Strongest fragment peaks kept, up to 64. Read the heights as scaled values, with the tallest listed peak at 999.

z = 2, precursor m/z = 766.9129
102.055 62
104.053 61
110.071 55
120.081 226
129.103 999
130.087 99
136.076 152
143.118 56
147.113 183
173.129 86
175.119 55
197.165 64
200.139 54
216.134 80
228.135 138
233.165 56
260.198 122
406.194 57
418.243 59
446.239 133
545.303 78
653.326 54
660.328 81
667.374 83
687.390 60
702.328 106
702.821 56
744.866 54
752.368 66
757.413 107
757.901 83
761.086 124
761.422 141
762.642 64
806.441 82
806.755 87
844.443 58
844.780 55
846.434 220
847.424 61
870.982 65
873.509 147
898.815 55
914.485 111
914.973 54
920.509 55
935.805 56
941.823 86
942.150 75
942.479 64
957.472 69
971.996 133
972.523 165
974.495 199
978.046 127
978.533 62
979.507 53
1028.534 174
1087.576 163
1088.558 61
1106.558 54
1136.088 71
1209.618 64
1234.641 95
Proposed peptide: GGIAFLQSVDVSPSR (very high, 99%)
Modifications: none
Elemental formula: C67H109N19O22
Monoisotopic mass: 1531.7995 Da
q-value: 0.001
Taxon: Methanococcus maripaludis
Measured neutral mass: 1531.811 Da
Specificity: one end was not made by the enzyme
Fragment annotation:
102.055 62 unassigned
104.053 61 unassigned
110.071 55 unassigned
120.081 226 immonium F
129.103 999 unassigned
130.087 99 unassigned
136.076 152 unassigned
143.118 56 unassigned
147.113 183 unassigned
173.129 86 unassigned
175.119 55 y(1)
197.165 64 unassigned
200.139 54 a(3)
216.134 80 unassigned
228.135 138 b(3)
233.165 56 unassigned
260.198 122 unassigned
406.194 57 unassigned
418.243 59 a(5)
446.239 133 b(5)
545.303 78 y(5)
653.326 54 unassigned
660.328 81 y(6)
667.374 83 unassigned
687.390 60 b(7)
702.328 106 unassigned
702.821 56 unassigned
744.866 54 unassigned
752.368 66 unassigned
757.413 107 unassigned
757.901 83 precursor-H2O^2
761.086 124 unassigned
761.422 141 unassigned
762.642 64 unassigned
806.441 82 unassigned
806.755 87 unassigned
844.443 58 unassigned
844.780 55 unassigned
846.434 220 y(8)
847.424 61 unassigned
870.982 65 unassigned
873.509 147 unassigned
898.815 55 unassigned
914.485 111 unassigned
914.973 54 unassigned
920.509 55 unassigned
935.805 56 unassigned
941.823 86 unassigned
942.150 75 unassigned
942.479 64 unassigned
957.472 69 y(9)-NH3
971.996 133 unassigned
972.523 165 unassigned
974.495 199 y(9)
978.046 127 unassigned
978.533 62 unassigned
979.507 53 unassigned
1028.534 174 unassigned
1087.576 163 b(11)
1088.558 61 unassigned
1106.558 54 unassigned
1136.088 71 unassigned
1209.618 64 unassigned
1234.641 95 y(11)

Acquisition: The study's record names Nitratidesulfovibrio vulgaris str. Hildenborough and Methanococcus maripaludis S2. Sample conditions: treatment: monoculture; material: whole cells; medium: CCMA medium, anaerobic, 37 °C; time: stationary phase. Protease used: trypsin. Peptides were fragmented with HCD and the spectra were recorded on Orbitrap Exploris 480.